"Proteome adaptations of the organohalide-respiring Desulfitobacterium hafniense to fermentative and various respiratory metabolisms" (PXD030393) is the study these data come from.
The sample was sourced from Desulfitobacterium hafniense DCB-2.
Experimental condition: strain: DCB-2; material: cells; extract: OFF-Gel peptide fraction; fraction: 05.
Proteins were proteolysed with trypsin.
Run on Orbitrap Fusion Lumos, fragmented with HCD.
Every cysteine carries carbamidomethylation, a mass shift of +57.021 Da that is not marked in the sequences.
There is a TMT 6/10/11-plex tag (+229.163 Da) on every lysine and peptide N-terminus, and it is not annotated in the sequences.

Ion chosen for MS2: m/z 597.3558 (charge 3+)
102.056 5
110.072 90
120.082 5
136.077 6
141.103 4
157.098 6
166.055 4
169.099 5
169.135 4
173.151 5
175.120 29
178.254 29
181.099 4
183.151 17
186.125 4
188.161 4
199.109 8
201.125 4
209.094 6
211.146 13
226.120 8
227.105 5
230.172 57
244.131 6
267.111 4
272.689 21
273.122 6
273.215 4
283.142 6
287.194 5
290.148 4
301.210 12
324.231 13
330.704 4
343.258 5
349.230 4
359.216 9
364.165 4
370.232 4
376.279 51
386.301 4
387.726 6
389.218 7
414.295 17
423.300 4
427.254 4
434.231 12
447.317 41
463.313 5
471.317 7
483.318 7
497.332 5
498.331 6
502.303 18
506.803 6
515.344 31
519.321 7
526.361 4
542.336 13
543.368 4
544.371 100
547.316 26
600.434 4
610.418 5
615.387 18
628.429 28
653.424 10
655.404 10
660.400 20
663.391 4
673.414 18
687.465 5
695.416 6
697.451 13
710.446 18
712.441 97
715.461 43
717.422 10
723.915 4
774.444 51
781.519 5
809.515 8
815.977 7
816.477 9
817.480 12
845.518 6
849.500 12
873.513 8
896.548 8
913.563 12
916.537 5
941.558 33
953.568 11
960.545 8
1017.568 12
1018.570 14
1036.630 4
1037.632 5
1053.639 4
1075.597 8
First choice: AITLSPEHPILVDR, 99%
Elemental formula: C78[13C]4H137N20[15N]O23
Calculated monoisotopic mass: 1789.0301 Da
Matched intensity: 43%
Backbone bonds with an ion: 12 of 13
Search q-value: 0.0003
Residues the ladder does not order: P6-E7
Explained peaks: 102.06 imm. E | 110.07 imm. H | 175.12 y1 | 230.17 intact tag | 273.12 y2-17 | 273.22 a1 | 290.15 y2 | 301.21 b1 | 324.23 internal PIL | 364.17 internal PEH | 386.30 a2 | 389.22 y3 | 414.30 b2 | 423.30 internal PILV | 497.33 b3-18 | 502.30 y4 | 515.34 b3 | 600.43 a4 | 610.42 b4-18 | 615.39 y5 | 628.43 b4 | 687.47 a5 | 695.42 y6-17 | 697.45 b5-18 | 712.44 y6 | 715.46 b5 | 849.50 y7 | 913.56 a7 | 941.56 b7 | 1075.60 y9